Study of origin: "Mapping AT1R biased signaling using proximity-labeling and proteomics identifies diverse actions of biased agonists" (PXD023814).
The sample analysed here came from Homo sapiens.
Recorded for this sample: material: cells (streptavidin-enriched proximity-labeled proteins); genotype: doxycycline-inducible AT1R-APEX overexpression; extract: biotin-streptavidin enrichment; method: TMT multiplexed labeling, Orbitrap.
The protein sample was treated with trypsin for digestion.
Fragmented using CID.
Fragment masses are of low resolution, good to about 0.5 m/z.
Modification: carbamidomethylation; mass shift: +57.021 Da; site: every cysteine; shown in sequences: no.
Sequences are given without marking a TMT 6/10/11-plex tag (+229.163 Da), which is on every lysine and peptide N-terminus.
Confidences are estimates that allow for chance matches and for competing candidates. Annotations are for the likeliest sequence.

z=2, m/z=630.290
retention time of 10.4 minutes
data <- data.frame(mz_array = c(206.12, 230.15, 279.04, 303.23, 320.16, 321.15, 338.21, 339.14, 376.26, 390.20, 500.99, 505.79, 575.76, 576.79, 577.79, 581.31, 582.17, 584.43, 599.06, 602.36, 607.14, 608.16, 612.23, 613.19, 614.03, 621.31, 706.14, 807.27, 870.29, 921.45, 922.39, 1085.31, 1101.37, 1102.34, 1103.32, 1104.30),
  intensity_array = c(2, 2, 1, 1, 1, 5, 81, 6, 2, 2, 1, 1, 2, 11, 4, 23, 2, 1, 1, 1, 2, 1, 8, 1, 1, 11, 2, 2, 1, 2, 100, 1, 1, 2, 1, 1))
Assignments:
338.21  y2 +YR
706.14  b4
922.39  b6 +TD
321.15  y2-NH3
621.31  precursor-H2O^2
First choice: CCGVTDYR
Confidence: 99%
PTMs: only the fixed ones
Elemental formula: C48[13C]4H83N14[15N]O17S2
Monoisotopic mass: 1258.5637 Da
Matched intensity: 69%
Protein match: Tetraspanin-6 (TSPAN6, O43657)
Position in protein: 153-160
Organism: Homo sapiens
Cleavage: one end was not made by the enzyme